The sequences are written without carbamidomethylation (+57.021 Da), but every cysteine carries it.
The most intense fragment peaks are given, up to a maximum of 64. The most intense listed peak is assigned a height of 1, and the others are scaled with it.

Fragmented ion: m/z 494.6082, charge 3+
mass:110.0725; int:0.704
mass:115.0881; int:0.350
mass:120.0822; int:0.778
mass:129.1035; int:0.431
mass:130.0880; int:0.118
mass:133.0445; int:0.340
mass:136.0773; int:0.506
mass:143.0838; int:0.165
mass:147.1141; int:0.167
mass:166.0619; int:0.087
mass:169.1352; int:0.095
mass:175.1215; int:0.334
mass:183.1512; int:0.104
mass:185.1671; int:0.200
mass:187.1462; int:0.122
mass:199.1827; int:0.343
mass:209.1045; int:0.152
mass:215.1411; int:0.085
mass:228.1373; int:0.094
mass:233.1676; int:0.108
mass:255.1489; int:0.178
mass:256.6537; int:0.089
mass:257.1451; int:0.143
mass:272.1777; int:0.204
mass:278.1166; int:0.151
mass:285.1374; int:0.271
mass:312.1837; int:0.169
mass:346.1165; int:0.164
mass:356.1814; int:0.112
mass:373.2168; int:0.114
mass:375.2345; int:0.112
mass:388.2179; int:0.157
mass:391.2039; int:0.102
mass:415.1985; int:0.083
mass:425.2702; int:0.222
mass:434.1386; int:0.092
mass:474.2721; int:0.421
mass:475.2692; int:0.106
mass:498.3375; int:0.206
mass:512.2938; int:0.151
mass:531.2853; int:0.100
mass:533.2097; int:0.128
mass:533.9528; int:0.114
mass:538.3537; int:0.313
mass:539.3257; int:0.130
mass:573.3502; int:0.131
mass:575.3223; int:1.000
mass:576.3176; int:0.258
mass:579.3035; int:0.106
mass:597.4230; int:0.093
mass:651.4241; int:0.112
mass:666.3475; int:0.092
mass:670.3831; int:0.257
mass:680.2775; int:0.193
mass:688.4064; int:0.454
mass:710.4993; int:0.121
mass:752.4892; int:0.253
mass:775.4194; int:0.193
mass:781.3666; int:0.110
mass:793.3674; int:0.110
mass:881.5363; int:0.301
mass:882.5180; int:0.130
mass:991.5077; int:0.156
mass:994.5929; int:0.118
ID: AACNALETLLIHR 99%
Elemental formula: C63H108N20O19S
Precursor error: +14.0 ppm
Matched intensity: 25%
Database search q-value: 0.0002
From protein: Delta-1-pyrroline-5-carboxylate synthase (ALDH18A1, P54886)
Location: 610-622
Protein's organism: Homo sapiens
Neutral mass: 1480.803 Da
Termini: one end was not made by the enzyme
Order taken from the database: C3-L6, T8-L9
Peaks accounted for: 110.07 -> immonium H; 115.09 -> a2; 133.04 -> immonium C(cam); 175.12 -> y1; 538.35 -> y4; 881.54 -> y7; 670.38 -> y11 2+; 752.49 -> y6; 425.27 -> y3; 312.18 -> y2; 143.08 -> b2

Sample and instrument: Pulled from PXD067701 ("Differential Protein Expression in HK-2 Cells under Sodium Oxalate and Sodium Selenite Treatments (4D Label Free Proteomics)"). The sample comes from Homo sapiens. Experimental condition: strain: HK-2; material: cells. Digestion protease: trypsin. Instrument: Q Exactive; fragmentation: HCD.